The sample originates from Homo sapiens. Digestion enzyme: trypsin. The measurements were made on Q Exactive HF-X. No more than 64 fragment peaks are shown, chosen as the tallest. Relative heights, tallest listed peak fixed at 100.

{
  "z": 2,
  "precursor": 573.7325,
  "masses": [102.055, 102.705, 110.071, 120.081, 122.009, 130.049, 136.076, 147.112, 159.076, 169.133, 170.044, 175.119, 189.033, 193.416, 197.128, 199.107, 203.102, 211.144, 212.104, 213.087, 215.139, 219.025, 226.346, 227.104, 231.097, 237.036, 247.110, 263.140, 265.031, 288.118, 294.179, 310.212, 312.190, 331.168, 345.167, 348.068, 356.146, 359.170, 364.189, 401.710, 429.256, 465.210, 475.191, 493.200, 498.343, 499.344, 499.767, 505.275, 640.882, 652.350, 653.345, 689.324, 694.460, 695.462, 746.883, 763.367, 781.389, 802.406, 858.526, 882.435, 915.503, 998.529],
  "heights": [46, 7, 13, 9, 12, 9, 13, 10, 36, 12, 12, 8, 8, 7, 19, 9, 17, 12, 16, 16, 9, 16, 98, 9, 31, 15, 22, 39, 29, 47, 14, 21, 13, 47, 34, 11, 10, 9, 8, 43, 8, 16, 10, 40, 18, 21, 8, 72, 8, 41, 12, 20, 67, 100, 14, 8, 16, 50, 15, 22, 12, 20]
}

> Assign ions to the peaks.
147.112 y1+; 294.179 y2+; 505.275 y4+; 652.350 y5+; 781.389 y6+; 882.435 y7+; 265.031 b2+; 763.367 y6-H2O+; 348.068 b3-H2O+; 122.009 a1+; 237.036 a2+; 102.055 immonium E; 120.081 immonium F

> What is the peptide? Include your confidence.
C(mmts)DTEFPNFK
Certainty: 99%